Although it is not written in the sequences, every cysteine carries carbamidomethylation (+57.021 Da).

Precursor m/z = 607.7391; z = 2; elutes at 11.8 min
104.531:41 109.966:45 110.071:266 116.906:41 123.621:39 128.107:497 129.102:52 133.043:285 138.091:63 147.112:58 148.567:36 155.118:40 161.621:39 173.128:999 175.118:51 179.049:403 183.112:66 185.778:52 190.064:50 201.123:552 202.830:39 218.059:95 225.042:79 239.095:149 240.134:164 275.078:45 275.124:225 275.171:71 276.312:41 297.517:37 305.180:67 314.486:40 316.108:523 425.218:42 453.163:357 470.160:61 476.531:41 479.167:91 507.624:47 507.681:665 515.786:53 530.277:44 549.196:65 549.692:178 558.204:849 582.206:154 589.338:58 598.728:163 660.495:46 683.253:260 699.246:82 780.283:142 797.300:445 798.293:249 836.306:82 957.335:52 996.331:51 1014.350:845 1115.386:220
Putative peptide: VTGCNTEHHC
Confidence in the match: 99%
Mods: only the fixed ones; Matched intensity: 78%; Cleavages seen: 9 of 9; Order not shown by the fragments: none
Fragment ions:
104.531 41 ?
109.966 45 ?
110.071 266 immonium H
116.906 41 ?
123.621 39 ?
128.107 497 ?
129.102 52 ?
133.043 285 immonium C(cam)
138.091 63 ?
147.112 58 ?
148.567 36 ?
155.118 40 ?
161.621 39 ?
173.128 999 a2
175.118 51 ?
179.049 403 y1
183.112 66 b2-18
185.778 52 ?
190.064 50 internal GC-28
201.123 552 b2
202.830 39 ?
218.059 95 internal GC
225.042 79 ?
239.095 149 ?
240.134 164 b3-18
275.078 45 ?
275.124 225 internal HH
275.171 71 ?
276.312 41 ?
297.517 37 ?
305.180 67 ?
314.486 40 ?
316.108 523 y2
425.218 42 ?
453.163 357 y3
470.160 61 y7-18^2
476.531 41 ?
479.167 91 y7^2
507.624 47 ?
507.681 665 y8^2
515.786 53 ?
530.277 44 ?
549.196 65 y9-18^2
549.692 178 y9-17^2
558.204 849 y9^2
582.206 154 y4
589.338 58 ?
598.728 163 precursor-18^2
660.495 46 ?
683.253 260 y5
699.246 82 ?
780.283 142 y6-17
797.300 445 y6
798.293 249 ?
836.306 82 ?
957.335 52 y7
996.331 51 y8-18
1014.350 845 y8
1115.386 220 y9

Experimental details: Material from Homo sapiens was analysed. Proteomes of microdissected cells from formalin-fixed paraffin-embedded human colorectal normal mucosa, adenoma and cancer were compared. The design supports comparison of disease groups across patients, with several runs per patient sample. The fragments were produced by HCD.